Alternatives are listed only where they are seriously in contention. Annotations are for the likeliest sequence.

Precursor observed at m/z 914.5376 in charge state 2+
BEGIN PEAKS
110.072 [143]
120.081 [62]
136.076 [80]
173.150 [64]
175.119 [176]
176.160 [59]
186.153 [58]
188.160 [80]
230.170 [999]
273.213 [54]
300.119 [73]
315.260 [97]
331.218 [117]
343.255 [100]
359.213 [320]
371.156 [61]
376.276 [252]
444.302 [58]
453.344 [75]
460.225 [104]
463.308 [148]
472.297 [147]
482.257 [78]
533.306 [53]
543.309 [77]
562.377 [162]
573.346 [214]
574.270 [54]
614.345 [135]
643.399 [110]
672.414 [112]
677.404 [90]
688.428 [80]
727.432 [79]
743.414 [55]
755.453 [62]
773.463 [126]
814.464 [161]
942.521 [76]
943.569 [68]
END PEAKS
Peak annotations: y1 at 376.276, y2 at 463.308, y3 at 562.377, y4 at 677.404, y5 at 814.464, y7 at 942.521, b1 at 359.213, b2 at 472.297, b3 at 573.346, b4 at 672.414, b5 at 773.463, b7 at 943.569, b5-18 at 755.453, a1 at 331.218, a2 at 444.302, imm H at 110.072, intact tag at 230.170
Proposed peptides:
1) [+229.1629]-EITVTLGAHDVSK[+229.1629]: secure, 99%
Modified residues: a TMT 6/10/11-plex tag on the N-terminus and a TMT 6/10/11-plex tag on K13; Chemical formula: C75[13C]8H140N18[15N]2O25; Calculated monoisotopic mass: 1827.0508 Da; Precursor mass error: +5.4 ppm; Share of listed intensity explained: 64%; Bonds covered: 12 of 12; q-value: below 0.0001; Measured neutral mass: 1827.061 Da

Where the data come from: Source organism: Mus musculus. Experimental condition: material: skeletal muscle. The protein sample was treated with trypsin for digestion. These spectra were measured on Q Exactive HF.